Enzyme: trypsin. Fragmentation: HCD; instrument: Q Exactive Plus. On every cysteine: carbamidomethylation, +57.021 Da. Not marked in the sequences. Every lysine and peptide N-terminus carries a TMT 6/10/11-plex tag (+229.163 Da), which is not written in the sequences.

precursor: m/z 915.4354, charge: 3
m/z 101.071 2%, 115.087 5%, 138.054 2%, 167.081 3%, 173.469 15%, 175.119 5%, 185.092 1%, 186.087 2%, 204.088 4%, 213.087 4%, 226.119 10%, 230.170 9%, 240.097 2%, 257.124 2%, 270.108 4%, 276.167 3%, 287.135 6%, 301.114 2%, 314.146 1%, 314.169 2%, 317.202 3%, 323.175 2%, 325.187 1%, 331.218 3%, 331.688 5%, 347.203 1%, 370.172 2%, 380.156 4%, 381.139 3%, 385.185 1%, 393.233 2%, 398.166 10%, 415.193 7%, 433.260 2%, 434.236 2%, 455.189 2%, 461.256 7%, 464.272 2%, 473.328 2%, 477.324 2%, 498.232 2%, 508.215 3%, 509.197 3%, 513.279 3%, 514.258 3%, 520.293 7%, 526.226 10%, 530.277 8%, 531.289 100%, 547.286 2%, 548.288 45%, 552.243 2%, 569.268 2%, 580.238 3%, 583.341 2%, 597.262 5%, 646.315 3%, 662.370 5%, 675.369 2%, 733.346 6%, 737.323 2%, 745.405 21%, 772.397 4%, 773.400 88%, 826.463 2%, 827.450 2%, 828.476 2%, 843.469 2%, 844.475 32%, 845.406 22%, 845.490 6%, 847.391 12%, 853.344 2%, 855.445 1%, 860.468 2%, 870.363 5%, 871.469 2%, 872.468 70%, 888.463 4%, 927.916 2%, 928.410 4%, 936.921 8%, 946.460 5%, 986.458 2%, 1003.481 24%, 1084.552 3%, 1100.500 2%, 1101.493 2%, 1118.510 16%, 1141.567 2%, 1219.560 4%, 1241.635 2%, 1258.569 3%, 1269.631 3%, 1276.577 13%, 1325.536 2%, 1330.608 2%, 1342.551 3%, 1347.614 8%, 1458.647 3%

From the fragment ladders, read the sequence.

Converting the precursor at m/z 915.4354 (3+) to neutral mass gives 2743.284 Da.

Here is the y series, read from the C-terminus and starting from water plus a proton (19.018):
y1 175.119: +156.101 = R
y2 276.167: +101.048 = T
y3 347.203: +71.036 = A
y4 434.236: +87.033 = S
y5 531.289: +97.053 = P
y6 646.315: +115.026 = D
y7 733.346: +87.031 = S
y8 847.391: +114.045 = N
y9 946.460: +99.069 = V
y10 1003.481: +57.021 = G
y11 1118.510: +115.029 = maybe D
y12 1219.560: +101.050 = T
y13 1276.577: +57.017 = G
y14 1347.614: +71.037 = A
Intact peptide (MH+) less the final y ion: 1396.68 = a gap (residues unknown)

b-ion series, N-terminus onward, starting at 1.007 (a proton):
b1 317.202: +316.195 = S with the terminal +229.16
b3 461.256: +144.054 = a gap that fits G + S (order open)
b4 548.288: +87.032 = S
b6 773.400: +225.112 = a gap that fits P + Q (order open)
b7 872.468: +99.068 = V
b9 1084.552: +212.084 = a gap that fits D + P (order open)
b10 1141.567: +57.015 = G
b11 1269.631: +128.064 = Q

Across the two ladders, b 1269.631 to the complement of y 1347.614: 128.05 = Q

Together the steps give S[144.054 Da]S[225.112 Da]V[212.084 Da]GQQAGT[115.029 Da]GVNSDPSATR, with each open stretch written as its mass.

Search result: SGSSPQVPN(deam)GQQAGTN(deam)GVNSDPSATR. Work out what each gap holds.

Gap 144.054 -> GS (144.053)
Gap 225.112 -> PQ (225.111)
Gap 212.084 -> PN(deam) (212.080)
Gap 115.029 -> N(deam) (115.027)
The peptide's calculated mass is 2743.285 Da.

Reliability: probable, 95%
Peaks accounted for:
m/z 101.071: imm. Q
m/z 167.081: SP-18 internal
m/z 175.119: y1
m/z 185.092: SP internal
m/z 186.087: GQ internal
m/z 213.087: PN(deam) internal
m/z 226.119: PQ internal
m/z 230.170: tag ion
m/z 257.124: QQ internal
m/z 270.108: PN(deam)G internal
m/z 276.167: y2
m/z 301.114: N(deam)GQ internal
m/z 314.146: GQQ internal
m/z 317.202: b1
m/z 325.187: PQV internal
m/z 347.203: y3
m/z 385.185: GQQA internal
m/z 398.166: PN(deam)GQ internal
m/z 415.193: y8-18^2
m/z 433.260: a3
m/z 434.236: y4
m/z 461.256: b3
m/z 513.279: y5-18
m/z 514.258: y5-17
m/z 520.293: a4
m/z 526.226: PN(deam)GQQ internal
m/z 530.277: b4-18
m/z 531.289: y5
m/z 548.288: b4
m/z 597.262: PN(deam)GQQA internal
m/z 646.315: y6
m/z 733.346: y7
m/z 745.405: a6
m/z 773.400: b6
m/z 844.475: a7
m/z 847.391: y8
m/z 855.445: b7-17
m/z 872.468: b7
m/z 927.916: y19-18^2
m/z 928.410: y19-17^2
m/z 936.921: y19^2
m/z 946.460: y9
m/z 986.458: y20^2
m/z 1003.481: y10
m/z 1084.552: b9
m/z 1100.500: y11-18
m/z 1118.510: y11
m/z 1141.567: b10
m/z 1219.560: y12
m/z 1241.635: a11
m/z 1258.569: y13-18
m/z 1269.631: b11
m/z 1276.577: y13
m/z 1347.614: y14
m/z 1458.647: y15-17